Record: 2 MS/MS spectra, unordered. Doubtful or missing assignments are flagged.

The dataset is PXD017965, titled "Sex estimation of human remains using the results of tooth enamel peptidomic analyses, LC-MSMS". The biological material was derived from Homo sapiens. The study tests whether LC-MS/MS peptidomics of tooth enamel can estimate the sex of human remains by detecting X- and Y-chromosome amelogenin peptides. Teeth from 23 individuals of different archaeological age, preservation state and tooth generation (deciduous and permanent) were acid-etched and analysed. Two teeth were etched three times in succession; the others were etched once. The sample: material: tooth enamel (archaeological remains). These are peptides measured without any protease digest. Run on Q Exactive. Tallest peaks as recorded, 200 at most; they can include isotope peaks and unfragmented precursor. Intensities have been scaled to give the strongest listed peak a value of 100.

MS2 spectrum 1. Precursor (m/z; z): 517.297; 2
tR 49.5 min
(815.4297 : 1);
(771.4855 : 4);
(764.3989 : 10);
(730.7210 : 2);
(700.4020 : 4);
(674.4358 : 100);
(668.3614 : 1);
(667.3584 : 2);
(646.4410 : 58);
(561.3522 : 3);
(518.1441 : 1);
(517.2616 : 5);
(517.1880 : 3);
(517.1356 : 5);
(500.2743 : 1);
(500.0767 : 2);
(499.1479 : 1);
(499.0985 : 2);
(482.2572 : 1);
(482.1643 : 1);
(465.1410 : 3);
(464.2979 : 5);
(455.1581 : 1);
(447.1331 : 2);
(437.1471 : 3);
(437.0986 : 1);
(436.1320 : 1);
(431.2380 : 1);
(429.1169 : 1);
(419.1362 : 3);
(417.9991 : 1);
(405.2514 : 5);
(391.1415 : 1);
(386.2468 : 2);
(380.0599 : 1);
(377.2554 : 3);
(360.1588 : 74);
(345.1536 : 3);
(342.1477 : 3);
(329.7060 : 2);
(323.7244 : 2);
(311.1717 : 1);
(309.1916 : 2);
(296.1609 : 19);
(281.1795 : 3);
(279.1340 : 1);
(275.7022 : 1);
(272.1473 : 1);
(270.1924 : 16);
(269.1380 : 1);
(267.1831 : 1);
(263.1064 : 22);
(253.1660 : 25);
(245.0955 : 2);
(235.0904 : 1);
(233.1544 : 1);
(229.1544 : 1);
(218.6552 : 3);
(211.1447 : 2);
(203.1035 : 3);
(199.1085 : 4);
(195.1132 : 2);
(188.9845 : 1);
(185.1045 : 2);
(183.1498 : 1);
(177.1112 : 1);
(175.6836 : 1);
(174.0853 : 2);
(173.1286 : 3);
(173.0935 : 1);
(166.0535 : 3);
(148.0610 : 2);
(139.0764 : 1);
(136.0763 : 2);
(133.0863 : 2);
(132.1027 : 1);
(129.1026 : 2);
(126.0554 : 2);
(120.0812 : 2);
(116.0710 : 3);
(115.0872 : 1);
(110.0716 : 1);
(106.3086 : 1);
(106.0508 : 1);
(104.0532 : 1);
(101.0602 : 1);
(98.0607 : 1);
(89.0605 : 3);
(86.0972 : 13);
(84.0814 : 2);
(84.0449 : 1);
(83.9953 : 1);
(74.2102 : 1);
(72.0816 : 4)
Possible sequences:
1. LPPPRLPPM(+15.99) (prob. 90%)
Mods: oxidation on M9
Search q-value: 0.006
Observed mass: 1032.579 Da
Residues the ladder does not order: L1-P2
Ions assigned: 86.0972 [immonium L/I], 104.0532 [immonium M], 166.0535 [y1], 183.1498 [a2], 195.1132 [internal PP], 199.1085 [y2-CH4SO], 211.1447 [b2], 245.0955 [y2-H2O], 263.1064 [y2], 270.1924 [internal RL], 281.1795 [b5(2+)], 296.1609 [y3-CH4SO], 342.1477 [y3-H2O], 360.1588 [y3], 377.2554 [a4], 386.2468 [b7(2+)], 405.2514 [b4], 464.2979 [internal PPRL], 561.3522 [b5], 646.4410 [a6], 674.4358 [b6], 771.4855 [b7]

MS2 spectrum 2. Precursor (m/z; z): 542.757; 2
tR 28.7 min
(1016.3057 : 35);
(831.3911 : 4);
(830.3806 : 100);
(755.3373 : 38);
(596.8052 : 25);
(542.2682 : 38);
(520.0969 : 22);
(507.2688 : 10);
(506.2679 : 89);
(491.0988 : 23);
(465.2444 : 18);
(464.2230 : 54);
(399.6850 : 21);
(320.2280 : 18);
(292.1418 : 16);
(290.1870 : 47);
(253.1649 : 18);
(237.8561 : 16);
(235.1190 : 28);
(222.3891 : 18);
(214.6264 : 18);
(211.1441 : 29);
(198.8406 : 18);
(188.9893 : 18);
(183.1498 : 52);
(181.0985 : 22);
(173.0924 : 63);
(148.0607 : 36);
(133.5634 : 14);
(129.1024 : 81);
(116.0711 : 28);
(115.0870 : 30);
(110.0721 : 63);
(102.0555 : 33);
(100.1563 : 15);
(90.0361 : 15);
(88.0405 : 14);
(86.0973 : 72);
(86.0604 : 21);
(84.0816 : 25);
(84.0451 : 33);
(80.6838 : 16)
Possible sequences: no reliable match
Observed mass: 1083.499 Da